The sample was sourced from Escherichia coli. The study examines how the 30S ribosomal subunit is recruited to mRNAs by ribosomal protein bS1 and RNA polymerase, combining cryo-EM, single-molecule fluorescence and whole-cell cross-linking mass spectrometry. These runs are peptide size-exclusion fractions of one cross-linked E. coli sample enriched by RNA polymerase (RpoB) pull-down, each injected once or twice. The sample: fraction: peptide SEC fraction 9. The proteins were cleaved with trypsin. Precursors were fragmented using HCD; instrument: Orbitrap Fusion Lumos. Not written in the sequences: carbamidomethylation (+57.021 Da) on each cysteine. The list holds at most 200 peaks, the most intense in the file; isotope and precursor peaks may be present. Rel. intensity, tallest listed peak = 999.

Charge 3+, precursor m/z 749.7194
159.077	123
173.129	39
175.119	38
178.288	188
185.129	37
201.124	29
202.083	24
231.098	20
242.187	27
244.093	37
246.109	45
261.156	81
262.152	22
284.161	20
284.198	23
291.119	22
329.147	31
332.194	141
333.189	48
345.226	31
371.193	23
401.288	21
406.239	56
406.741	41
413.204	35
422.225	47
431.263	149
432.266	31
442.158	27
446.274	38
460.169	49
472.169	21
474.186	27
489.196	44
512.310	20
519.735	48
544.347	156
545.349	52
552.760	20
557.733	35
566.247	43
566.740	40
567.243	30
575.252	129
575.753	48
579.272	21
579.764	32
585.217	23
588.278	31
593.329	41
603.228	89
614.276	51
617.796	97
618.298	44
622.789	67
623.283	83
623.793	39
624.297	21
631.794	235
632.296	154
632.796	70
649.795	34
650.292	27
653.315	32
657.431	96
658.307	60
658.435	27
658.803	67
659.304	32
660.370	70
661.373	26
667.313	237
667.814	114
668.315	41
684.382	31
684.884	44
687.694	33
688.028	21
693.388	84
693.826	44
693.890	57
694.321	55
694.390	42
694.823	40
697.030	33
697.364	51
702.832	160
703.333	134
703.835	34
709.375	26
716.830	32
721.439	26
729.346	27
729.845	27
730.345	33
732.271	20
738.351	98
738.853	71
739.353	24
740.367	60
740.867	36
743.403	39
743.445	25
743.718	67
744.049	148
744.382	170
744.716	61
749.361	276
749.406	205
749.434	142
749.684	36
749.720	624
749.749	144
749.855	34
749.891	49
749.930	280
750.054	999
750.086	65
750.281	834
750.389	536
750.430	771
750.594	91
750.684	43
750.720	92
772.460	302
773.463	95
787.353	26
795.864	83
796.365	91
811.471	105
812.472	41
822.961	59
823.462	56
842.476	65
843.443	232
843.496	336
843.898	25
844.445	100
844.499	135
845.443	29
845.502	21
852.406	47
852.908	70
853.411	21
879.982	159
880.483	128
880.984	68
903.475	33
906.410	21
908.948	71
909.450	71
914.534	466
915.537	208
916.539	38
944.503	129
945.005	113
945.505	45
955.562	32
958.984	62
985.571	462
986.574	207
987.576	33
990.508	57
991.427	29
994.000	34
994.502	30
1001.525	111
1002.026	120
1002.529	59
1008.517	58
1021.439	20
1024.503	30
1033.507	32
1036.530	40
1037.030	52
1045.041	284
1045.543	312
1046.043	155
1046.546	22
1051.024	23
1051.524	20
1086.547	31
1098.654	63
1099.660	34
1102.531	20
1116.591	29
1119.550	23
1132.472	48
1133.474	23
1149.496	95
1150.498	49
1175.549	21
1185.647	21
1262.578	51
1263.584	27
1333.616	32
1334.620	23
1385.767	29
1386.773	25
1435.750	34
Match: SASNENFRDQLAAADIIVANK (0.99)
Mods: none; Chemical formula: C95H155N29O34; Monoisotopic mass: 2246.1291 Da; Precursor error: +3.2 ppm; Explained intensity: 55%; Bond coverage: 18 of 20; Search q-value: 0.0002; Protein match: Zinc chaperone YeiR (yeiR, P33030); Taxon: Escherichia coli; Order taken from the database: S1-A2, F7-R8
Identified fragments: y2 = 261.156, y3 = 332.194, y4 = 431.263, y5 = 544.347, y6 = 657.431, y7 = 772.460, y8 = 843.496, y9 = 914.534, y10 = 985.571, y11 = 1098.654, y15++ = 822.961, y16++ = 879.982, y17++ = 944.503, y18++ = 1001.525, y19++ = 1045.041, y19+++ = 697.030, b2 = 159.077, b3 = 246.109, b5 = 489.196, b8 = 906.410, b9 = 1021.439, b10 = 1149.496, b10++ = 575.252, b11 = 1262.578, b11++ = 631.794, b12 = 1333.616, b12++ = 667.313, b13++ = 702.832, b14++ = 738.351, b15++ = 795.864, b16++ = 852.406, b17++ = 908.948, b19++ = 994.000, b20++ = 1051.024, y19-NH3++ = 1036.530, b5-NH3 = 472.169, b10-NH3 = 1132.472, b10-H2O++ = 566.247, b10-NH3++ = 566.740, b11-H2O++ = 622.789, b11-NH3++ = 623.283, b12-H2O++ = 658.307, b12-NH3++ = 658.803, b13-H2O++ = 693.826, b13-NH3++ = 694.321, b14-H2O++ = 729.346, b15-NH3++ = 787.353, b16-NH3++ = 843.898, p-H2O+++ = 743.718, p-NH3+++ = 744.049, p+++ = 749.720, LA internal = 185.129, SN internal = 202.083, NE internal = 244.093, IVA internal = 284.198, AAAD internal = 329.147, AADI internal = 371.193, y4 M+1 = 432.266, y5 M+1 = 545.349, b10-NH3++ M+1 = 567.243, b10++ M+1 = 575.753, b11++ M+1 = 632.296, b11++ M+2 = 632.796, y6 M+1 = 658.435, b12-NH3++ M+1 = 659.304, b12++ M+1 = 667.814, b12++ M+2 = 668.315, b13-NH3++ M+1 = 694.823, y19+++ M+1 = 697.364, b13++ M+1 = 703.333, b13++ M+2 = 703.835, b14-H2O++ M+1 = 729.845, b14-H2O++ M+2 = 730.345, b14++ M+1 = 738.853, b14++ M+2 = 739.353, p-NH3+++ M+1 = 744.382, p-NH3+++ M+2 = 744.716, y7 M+1 = 773.463, b15++ M+1 = 796.365, y15++ M+1 = 823.462, y8 M+1 = 844.499, y8 M+2 = 845.502, b16++ M+1 = 852.908, b16++ M+2 = 853.411, y16++ M+1 = 880.483, y16++ M+2 = 880.984, b17++ M+1 = 909.450, y9 M+1 = 915.537, y9 M+2 = 916.539, y17++ M+1 = 945.005, y17++ M+2 = 945.505, y10 M+1 = 986.574, y10 M+2 = 987.576, b19++ M+1 = 994.502, y18++ M+1 = 1002.026, y18++ M+2 = 1002.529, y19-NH3++ M+1 = 1037.030, y19++ M+1 = 1045.543, y19++ M+2 = 1046.043, y19++ M+3 = 1046.546, b20++ M+1 = 1051.524, y11 M+1 = 1099.660, b10-NH3 M+1 = 1133.474, b10 M+1 = 1150.498, b11 M+1 = 1263.584, b12 M+1 = 1334.620